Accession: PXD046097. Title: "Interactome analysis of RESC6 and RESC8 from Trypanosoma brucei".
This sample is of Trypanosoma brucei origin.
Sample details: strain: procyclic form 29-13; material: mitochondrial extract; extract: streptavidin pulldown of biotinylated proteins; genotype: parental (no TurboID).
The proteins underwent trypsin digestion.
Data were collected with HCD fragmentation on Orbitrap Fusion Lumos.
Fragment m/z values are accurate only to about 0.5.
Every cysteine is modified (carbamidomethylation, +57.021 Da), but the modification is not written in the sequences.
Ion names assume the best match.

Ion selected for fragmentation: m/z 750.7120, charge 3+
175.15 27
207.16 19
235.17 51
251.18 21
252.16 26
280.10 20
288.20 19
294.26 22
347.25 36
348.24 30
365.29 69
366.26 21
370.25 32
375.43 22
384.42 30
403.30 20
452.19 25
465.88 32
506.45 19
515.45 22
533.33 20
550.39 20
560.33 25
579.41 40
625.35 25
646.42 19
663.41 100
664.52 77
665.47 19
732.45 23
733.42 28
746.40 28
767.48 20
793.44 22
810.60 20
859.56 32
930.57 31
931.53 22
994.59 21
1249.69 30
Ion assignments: 294.26 -> y2; 452.19 -> y4; 663.41 -> y6; 810.60 -> y7; 994.59 -> y9; 859.56 -> y15 2+; 365.29 -> b3; 533.33 -> b5; 767.48 -> b7; 384.42 -> b7 2+; 579.41 -> b10 2+; 646.42 -> y6-NH3; 793.44 -> y7-NH3; 733.42 -> y13-H2O 2+; 347.25 -> b3-H2O; 366.26 -> b3 M+1
ID: LNHPAPHFNEVALM[Oxidation]PNGTFK
Confidence: almost certain
Formula: C102H152N28O28S
Matched intensity: 44%
Protein match: thioredoxin-dependent peroxiredoxin (Tb09.160.4250, Q38EX8)
Position in protein: 8-27
Protein's organism: Trypanosoma brucei
Residues the ladder does not order: L1-H3, P4-A5, P6-H7, F8-E10, A12-L13, P15-N16, G17-T18, F19-K20